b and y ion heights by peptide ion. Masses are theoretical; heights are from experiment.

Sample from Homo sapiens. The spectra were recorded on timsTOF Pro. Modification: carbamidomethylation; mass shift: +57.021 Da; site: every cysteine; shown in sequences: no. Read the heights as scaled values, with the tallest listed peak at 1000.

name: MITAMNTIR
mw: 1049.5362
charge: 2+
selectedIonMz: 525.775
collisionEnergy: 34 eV
mass: [288.203, 634.334, 705.371, 763.348, 806.419, 919.503]
int: [1000, 678, 885, 816, 816, 1000]
ion: ["y2", "y5", "y6", "b7", "y7", "y8"]

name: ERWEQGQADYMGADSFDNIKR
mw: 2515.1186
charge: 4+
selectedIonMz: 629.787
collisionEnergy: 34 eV
mass: [416.298, 472.230, 497.751, 530.341, 533.270, 550.741, 601.273, 627.301, 645.368, 729.331, 786.353, 792.436, 879.468, 914.411, 994.495, 1100.476, 1122.554, 1253.594]
int: [892, 708, 525, 508, 775, 1000, 733, 567, 808, 500, 750, 592, 267, 425, 683, 208, 333, 558]
ion: ["y3", "b3", "y8++", "y4", "y9++", "b9++", "b4", "y11++", "y5", "b5", "b6", "y6", "y7", "b7", "y8", "b9", "y10", "y11"]

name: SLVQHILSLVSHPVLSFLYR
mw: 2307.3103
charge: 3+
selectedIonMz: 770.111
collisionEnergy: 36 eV
mass: [428.250, 439.758, 565.309, 566.319, 609.835, 657.880, 678.393, 685.367, 759.427, 791.477, 798.451, 815.969, 872.511, 897.519, 941.041, 991.594, 994.572, 1005.070, 1067.607]
int: [571, 1000, 550, 736, 507, 393, 593, 100, 314, 79, 628, 800, 586, 421, 229, 364, 500, 521, 536]
ion: ["b4", "b8++", "b5", "y9++", "y10++", "b12++", "b6", "y5", "y13++", "b7", "y6", "y14++", "y15++", "y7", "y16++", "b9", "y8", "y17++", "b19++"]

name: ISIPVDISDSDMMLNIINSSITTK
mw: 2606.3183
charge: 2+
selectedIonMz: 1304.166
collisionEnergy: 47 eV
mass: [248.160, 349.208, 411.260, 462.292, 510.329, 549.324, 625.356, 636.356, 738.440, 750.399, 825.472, 863.483, 940.499, 976.567, 1027.531, 1090.610, 1142.558, 1203.694, 1465.775, 1517.723, 1580.802]
int: [581, 1000, 507, 189, 236, 595, 966, 655, 338, 757, 655, 669, 615, 324, 297, 392, 128, 648, 318, 507, 128]
ion: ["y2", "y3", "b4", "y4", "b5", "y5", "b6", "y6", "b7", "y7", "b8", "y8", "b9", "y9", "b10", "y10", "b11", "y11", "y13", "b14", "y14"]

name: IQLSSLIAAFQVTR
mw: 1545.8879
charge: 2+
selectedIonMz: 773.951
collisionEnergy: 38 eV
mass: [242.150, 355.234, 375.235, 442.266, 503.294, 529.298, 642.382, 650.362, 721.399, 755.466, 792.436, 826.503, 897.540, 905.520, 1018.604, 1044.609, 1105.636, 1192.668, 1305.753]
int: [360, 541, 381, 129, 228, 220, 341, 307, 260, 89, 1000, 150, 223, 580, 176, 102, 178, 163, 294]
ion: ["b2", "b3", "y3", "b4", "y4", "b5", "b6", "y5", "y6", "b7", "y7", "b8", "b9", "y8", "y9", "b10", "y10", "y11", "y12"]

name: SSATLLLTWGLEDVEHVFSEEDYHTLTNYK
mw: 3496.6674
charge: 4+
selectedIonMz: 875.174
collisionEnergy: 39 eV
mass: [310.176, 347.156, 424.219, 460.240, 520.264, 573.324, 686.408, 739.398, 787.456, 1006.455, 1178.024, 1263.077, 1356.117, 1430.669]
int: [746, 600, 346, 446, 1000, 754, 700, 185, 531, 885, 769, 531, 492, 215]
ion: ["y2", "b4", "y3", "b5", "y8++", "b6", "b7", "y6", "b8", "y16++", "y19++", "y21++", "y22++", "b25++"]

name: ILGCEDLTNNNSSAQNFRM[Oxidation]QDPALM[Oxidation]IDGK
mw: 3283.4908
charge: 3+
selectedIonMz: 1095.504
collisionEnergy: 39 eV
mass: [227.175, 432.245, 573.270, 688.297, 692.365, 902.429, 1020.977, 1077.999, 1091.486, 1130.515, 1135.020, 1244.558]
int: [326, 695, 1000, 646, 277, 511, 447, 745, 617, 312, 624, 809]
ion: ["b2", "y4", "b5", "b6", "y6", "b8", "y18++", "y19++", "b19++", "b10", "y20++", "b11"]

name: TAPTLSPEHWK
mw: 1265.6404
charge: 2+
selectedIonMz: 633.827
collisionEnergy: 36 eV
mass: [333.192, 668.361, 696.346, 783.378, 797.404, 896.462, 997.510]
int: [1000, 964, 783, 976, 157, 446, 590]
ion: ["y2", "b7", "y5", "y6", "b8", "y7", "y8"]

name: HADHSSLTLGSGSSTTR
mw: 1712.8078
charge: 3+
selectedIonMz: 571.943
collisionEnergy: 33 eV
mass: [231.098, 274.614, 324.130, 374.672, 425.196, 433.222, 461.189, 464.246, 548.221, 551.278, 608.300, 635.253, 695.332, 748.337, 752.353, 753.363, 849.385, 865.437, 962.469, 966.485, 1166.601]
int: [574, 187, 349, 612, 512, 407, 469, 354, 450, 593, 268, 206, 167, 244, 1000, 583, 541, 526, 100, 258, 239]
ion: ["b4++", "b5++", "b3", "b7++", "b8++", "y9++", "b4", "y4", "b5", "y5", "y6", "b6", "y7", "b7", "y8", "y15++", "b8", "y9", "b9", "y10", "y12"]

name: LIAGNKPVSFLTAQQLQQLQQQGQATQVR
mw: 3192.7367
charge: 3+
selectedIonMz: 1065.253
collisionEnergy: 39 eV
mass: [274.187, 503.294, 508.268, 572.297, 574.331, 656.885, 692.868, 759.411, 813.440, 841.485, 905.515, 969.544, 977.017, 1015.528, 1026.086, 1143.587, 1201.133, 1218.174, 1396.756]
int: [829, 766, 784, 793, 640, 595, 703, 658, 973, 919, 910, 685, 1000, 216, 667, 658, 640, 559, 739]
ion: ["y2", "y4", "y9++", "y10++", "y5", "b13++", "y12++", "y7", "y14++", "b16++", "b17++", "b18++", "y17++", "y9", "b19++", "y10", "y21++", "b22++", "b26++"]